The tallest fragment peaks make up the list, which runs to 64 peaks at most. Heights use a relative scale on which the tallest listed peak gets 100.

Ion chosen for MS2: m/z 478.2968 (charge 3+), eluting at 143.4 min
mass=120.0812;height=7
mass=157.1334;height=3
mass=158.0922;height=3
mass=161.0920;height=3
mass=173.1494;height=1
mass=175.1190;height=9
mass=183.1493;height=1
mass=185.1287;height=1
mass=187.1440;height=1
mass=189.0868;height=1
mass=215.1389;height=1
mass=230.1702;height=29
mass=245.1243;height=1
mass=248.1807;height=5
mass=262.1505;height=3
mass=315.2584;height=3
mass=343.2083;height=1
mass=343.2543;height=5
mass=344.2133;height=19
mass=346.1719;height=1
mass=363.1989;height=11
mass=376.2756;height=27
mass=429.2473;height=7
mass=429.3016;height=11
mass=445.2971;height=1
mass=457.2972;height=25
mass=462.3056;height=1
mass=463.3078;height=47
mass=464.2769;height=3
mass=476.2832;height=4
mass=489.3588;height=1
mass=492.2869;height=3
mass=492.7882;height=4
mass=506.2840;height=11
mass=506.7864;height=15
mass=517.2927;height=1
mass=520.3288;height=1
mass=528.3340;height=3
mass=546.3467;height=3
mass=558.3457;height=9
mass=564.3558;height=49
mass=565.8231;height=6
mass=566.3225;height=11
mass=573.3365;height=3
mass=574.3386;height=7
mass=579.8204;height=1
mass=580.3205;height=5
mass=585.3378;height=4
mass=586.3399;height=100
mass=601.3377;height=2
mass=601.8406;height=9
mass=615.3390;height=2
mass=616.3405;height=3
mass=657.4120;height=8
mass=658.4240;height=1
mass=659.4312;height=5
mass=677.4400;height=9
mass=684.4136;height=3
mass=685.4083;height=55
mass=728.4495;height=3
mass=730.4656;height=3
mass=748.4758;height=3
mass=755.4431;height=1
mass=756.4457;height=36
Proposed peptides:
* [+229.1629]-NLQ[+0.9840]VALTSK[+229.1629]	99%
Modifications: a TMT 6/10/11-plex tag on the N-terminus, deamidation on Q3 and a TMT 6/10/11-plex tag on K9
Chemical formula: C58[13C]8H115N13[15N]2O19
Theoretical neutral mass: 1431.8703 Da
Precursor mass error: -1.2 ppm
Bonds covered: 8 of 8
Protein: Collagen alpha-3(VI) chain (COL6A3, P12111)
Position in protein: 2475-2483
Protein's organism: Homo sapiens
Precursor neutral mass: 1431.869 Da
Order not fixed by the main ion series: none
Identified fragments:
mass=120.0812;height=7 = unknown
mass=157.1334;height=3 = internal AL-CO
mass=158.0922;height=3 = unknown
mass=161.0920;height=3 = internal TS-CO
mass=173.1494;height=1 = unknown
mass=175.1190;height=9 = unknown
mass=183.1493;height=1 = unknown
mass=185.1287;height=1 = internal AL
mass=187.1440;height=1 = internal LT-CO
mass=189.0868;height=1 = internal TS
mass=215.1389;height=1 = internal LT
mass=230.1702;height=29 = whole tag
mass=245.1243;height=1 = unknown
mass=248.1807;height=5 = unknown
mass=262.1505;height=3 = unknown
mass=315.2584;height=3 = unknown
mass=343.2083;height=1 = unknown
mass=343.2543;height=5 = unknown
mass=344.2133;height=19 = b1+
mass=346.1719;height=1 = unknown
mass=363.1989;height=11 = unknown
mass=376.2756;height=27 = y1+
mass=429.2473;height=7 = unknown
mass=429.3016;height=11 = a2+
mass=445.2971;height=1 = y2-H2O+
mass=457.2972;height=25 = b2+
mass=462.3056;height=1 = unknown
mass=463.3078;height=47 = y2+
mass=464.2769;height=3 = unknown
mass=476.2832;height=4 = unknown
mass=489.3588;height=1 = unknown
mass=492.2869;height=3 = unknown
mass=492.7882;height=4 = unknown
mass=506.2840;height=11 = unknown
mass=506.7864;height=15 = unknown
mass=517.2927;height=1 = unknown
mass=520.3288;height=1 = unknown
mass=528.3340;height=3 = unknown
mass=546.3467;height=3 = y3-H2O+
mass=558.3457;height=9 = a3+
mass=564.3558;height=49 = y3+
mass=565.8231;height=6 = unknown
mass=566.3225;height=11 = unknown
mass=573.3365;height=3 = unknown
mass=574.3386;height=7 = unknown
mass=579.8204;height=1 = unknown
mass=580.3205;height=5 = unknown
mass=585.3378;height=4 = unknown
mass=586.3399;height=100 = b3+
mass=601.3377;height=2 = unknown
mass=601.8406;height=9 = unknown
mass=615.3390;height=2 = unknown
mass=616.3405;height=3 = unknown
mass=657.4120;height=8 = a4+
mass=658.4240;height=1 = unknown
mass=659.4312;height=5 = y4-H2O+
mass=677.4400;height=9 = y4+
mass=684.4136;height=3 = unknown
mass=685.4083;height=55 = b4+
mass=728.4495;height=3 = a5+
mass=730.4656;height=3 = y5-H2O+
mass=748.4758;height=3 = y5+
mass=755.4431;height=1 = unknown
mass=756.4457;height=36 = b5+

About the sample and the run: This one is from Homo sapiens. The sample: material: lung tissue; clinical group: never-smoker lung adenocarcinoma without EGFR or ALK alteration; extract: tryptic peptides, high-pH reversed-phase fraction, global proteome; fraction: 8. Cleavage enzyme: trypsin. MS2 spectra: HCD, acquired on Q Exactive.